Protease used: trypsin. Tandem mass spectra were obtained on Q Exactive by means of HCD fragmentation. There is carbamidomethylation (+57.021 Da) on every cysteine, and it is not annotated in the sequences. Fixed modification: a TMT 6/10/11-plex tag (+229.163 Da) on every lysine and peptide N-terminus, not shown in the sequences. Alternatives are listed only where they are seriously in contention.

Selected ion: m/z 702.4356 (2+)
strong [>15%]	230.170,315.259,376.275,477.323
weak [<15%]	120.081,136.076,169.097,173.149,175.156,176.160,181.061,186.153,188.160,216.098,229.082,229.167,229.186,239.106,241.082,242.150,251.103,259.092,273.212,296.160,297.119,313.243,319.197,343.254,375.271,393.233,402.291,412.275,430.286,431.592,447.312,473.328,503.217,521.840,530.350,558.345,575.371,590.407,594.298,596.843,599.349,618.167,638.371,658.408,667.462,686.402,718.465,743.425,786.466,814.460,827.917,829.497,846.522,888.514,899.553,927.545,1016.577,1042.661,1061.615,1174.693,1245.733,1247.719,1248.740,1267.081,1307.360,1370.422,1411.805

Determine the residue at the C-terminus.
Lysine, symbol K.

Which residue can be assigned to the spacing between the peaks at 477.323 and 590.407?
For a gap of 113.084, the match is leucine or isoleucine (L/I), with residue mass 113.084.

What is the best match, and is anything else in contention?
LSQQGAITK (99%)

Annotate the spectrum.
216.10	int SQ
230.17	whole tag
242.15	int GAI
315.26	a1
343.25	b1
376.28	y1
402.29	a2
412.28	b2-H2O
430.29	b2
477.32	y2
530.35	a3
558.35	b3
590.41	y3
658.41	a4
686.40	b4
718.47	y5
743.43	b5
786.47	a6
814.46	b6
829.50	y6-NH3
846.52	y6
899.55	a7
927.55	b7
1061.62	y8

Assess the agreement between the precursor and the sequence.
Referenced to the computed m/z of 702.4348, the error is +1.2 ppm.

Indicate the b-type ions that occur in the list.
b1, b2, b3, b4, b5, b6 and b7.